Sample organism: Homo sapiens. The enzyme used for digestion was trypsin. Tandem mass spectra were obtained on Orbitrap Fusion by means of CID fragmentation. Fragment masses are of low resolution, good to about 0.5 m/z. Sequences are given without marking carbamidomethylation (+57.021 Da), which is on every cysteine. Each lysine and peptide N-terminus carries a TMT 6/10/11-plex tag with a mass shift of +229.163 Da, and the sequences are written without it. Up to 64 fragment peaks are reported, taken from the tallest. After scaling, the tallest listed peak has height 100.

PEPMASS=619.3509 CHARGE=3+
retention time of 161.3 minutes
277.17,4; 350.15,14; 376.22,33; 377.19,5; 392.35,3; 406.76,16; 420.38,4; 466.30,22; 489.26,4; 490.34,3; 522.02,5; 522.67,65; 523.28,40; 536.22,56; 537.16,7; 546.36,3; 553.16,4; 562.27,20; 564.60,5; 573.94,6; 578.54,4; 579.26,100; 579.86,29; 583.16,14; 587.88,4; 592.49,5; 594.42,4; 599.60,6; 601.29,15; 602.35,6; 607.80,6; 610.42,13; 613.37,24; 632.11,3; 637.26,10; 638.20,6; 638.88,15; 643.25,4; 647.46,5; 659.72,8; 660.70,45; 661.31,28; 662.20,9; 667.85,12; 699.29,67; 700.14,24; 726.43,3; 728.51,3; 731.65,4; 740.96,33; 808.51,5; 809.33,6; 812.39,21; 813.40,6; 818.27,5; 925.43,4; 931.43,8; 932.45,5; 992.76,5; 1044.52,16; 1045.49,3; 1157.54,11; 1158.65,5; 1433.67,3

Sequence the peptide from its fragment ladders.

For precursor m/z 619.3509 and charge 3+: neutral mass 1855.031 Da.

The y series goes from the C-terminus, and its starting value is water plus a proton (19.018):
y1 376.22: +357.20 = K(+229.16)
y2 536.22: +160.00 = C(+57.02)
y3 699.29: +163.07 = Y
y4 812.39: +113.10 = L/I
y5 925.43: +113.04 = L/I
Delta mass, final y ion to intact peptide (MH+): 930.61 = a gap (residues unknown)

b ladder, read from the N-terminal end, beginning with a proton (1.007):
b1 377.19: +376.18 = F with the terminal +229.16
b(n) 818.27: +441.08 = a gap (residues unknown)
b(n) 931.43: +113.16 = L/I
b(n) 1044.52: +113.09 = L/I
b(n) 1157.54: +113.02 = L/I
Difference between MH+ less water and the last b ion: 680.49 = a gap (residues unknown)

Partial sequence: F<441.08>LLLYCK. L = Leu or Ile.

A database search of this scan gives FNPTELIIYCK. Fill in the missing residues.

441.08 = NPTE (calculated 441.186)
The whole peptide comes to 1855.032 Da, against 1855.031 measured.

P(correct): 0.99
Peak identities: 579.26 (b8(2+)) | 699.29 (y3) | 522.67 (b7(2+)) | 536.22 (y2) | 660.70 (b9(2+)) | 740.96 (b10(2+)) | 376.22 (y1) | 700.14 (y3+i) | 613.37 (precursor-H2O(3+)) | 466.30 (b6(2+)) | 812.39 (y4) | 406.76 (y4(2+)) | 1044.52 (b7) | 350.15 (y3(2+)) | 1157.54 (b8) | 931.43 (b6) | 537.16 (y2+i) | 813.40 (y4+i) | 818.27 (b5) | 1158.65 (b8+i) | 377.19 (b1) | 932.45 (b6+i) | 925.43 (y5) | 1045.49 (b7+i)